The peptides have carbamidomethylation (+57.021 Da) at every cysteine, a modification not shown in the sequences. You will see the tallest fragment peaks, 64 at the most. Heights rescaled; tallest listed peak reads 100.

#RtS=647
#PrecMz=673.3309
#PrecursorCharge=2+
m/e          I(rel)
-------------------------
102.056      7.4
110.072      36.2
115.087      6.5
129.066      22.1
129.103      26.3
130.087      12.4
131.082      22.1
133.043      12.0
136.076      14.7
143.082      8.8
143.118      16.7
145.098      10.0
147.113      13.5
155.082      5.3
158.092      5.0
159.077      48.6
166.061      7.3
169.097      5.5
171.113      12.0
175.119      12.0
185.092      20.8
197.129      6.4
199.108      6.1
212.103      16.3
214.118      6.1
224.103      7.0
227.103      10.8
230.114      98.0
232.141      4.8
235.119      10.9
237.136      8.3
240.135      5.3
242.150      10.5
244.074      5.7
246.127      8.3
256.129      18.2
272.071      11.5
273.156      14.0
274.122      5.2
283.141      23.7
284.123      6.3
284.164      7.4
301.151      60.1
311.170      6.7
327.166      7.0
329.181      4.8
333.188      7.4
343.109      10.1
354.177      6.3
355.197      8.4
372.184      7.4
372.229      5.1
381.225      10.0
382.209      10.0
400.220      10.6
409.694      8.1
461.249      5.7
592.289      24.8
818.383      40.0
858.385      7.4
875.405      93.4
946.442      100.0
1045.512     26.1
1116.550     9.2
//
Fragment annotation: 102.056 = immonium E | 115.087 = int(AA-28) | 129.066 = int(AG) | 131.082 = a2 | 143.082 = int(AA) | 143.118 = int(AV-28) | 155.082 = int(GP) | 158.092 = y1-17 | 159.077 = b2 | 171.113 = int(AV) | 175.119 = y1 | 199.108 = int(PE-28) | 212.103 = b3-18 | 214.118 = int(AAA) | 227.103 = int(PE) | 230.114 = b3 | 232.141 = y2 | 242.150 = int(AAV) | 273.156 = a4 | 283.141 = b4-18 | 284.123 = int(GPE) | 301.151 = b4 | 333.188 = y3 | 382.209 = b5-18 | 400.220 = b5 | 409.694 = y7^2 | 461.249 = y4 | 592.289 = y5 | 818.383 = y7 | 858.385 = y8-17 | 875.405 = y8 | 946.442 = y9 | 1045.512 = y10 | 1116.550 = y11
Call: SAAAVAGPEMQTGR (secure, 99%)
Modifications: none; Formula: C54H92N18O20S; Theoretical neutral mass: 1344.6456 Da; Precursor mass error: +1.2 ppm; Bond coverage: 11 of 13; From protein: EGF-containing fibulin-like extracellular matrix protein 1 (EFEMP1, Q12805); Residues: 121-134; Taxon: Homo sapiens; Measured neutral mass: 1344.647 Da; Stretches of unproven order: S1-A2, P8-E9

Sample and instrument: The specimen is from Homo sapiens. Fragmentation was done with HCD.